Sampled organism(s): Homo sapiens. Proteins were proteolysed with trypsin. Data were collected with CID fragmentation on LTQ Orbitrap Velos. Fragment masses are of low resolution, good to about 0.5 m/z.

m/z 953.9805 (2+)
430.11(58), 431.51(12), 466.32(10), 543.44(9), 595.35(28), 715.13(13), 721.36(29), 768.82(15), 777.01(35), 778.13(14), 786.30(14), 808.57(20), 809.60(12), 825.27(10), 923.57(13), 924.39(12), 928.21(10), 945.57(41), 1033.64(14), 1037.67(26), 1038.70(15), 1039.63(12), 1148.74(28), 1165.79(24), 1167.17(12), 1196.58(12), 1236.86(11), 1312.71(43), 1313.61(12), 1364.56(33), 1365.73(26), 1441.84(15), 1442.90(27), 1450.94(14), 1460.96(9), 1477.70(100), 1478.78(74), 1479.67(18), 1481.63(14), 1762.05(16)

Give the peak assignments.
430.11 (y3+), 543.44 (y4+), 808.57 (y6+), 923.57 (y7+), 1037.67 (y8+), 1165.79 (y9+), 1312.71 (y10+), 1441.84 (y11+), 721.36 (y11++), 466.32 (b4+), 595.35 (b5+), 1236.86 (b10+), 1364.56 (b11+), 1477.70 (b12+), 1148.74 (y9-NH3+), 809.60 (y6+ iso1), 1038.70 (y8+ iso1), 1313.61 (y10+ iso1), 1365.73 (b11+ iso1), 1478.78 (b12+ iso1)

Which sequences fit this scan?
(-17.03)-QILQEFQNDHQLPWK (prob. 90%)

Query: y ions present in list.
y3, y4, y6, y7, y8, y9, y10 and y11.

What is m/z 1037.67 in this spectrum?
Ion: y8+. m/z: 1037.67. Corresponds to the last 8 residues (NDHQLPWK), charge 1+.

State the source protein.
Zinc finger BED domain-containing protein 6 (ZBED6, P86452), residues 624 to 638.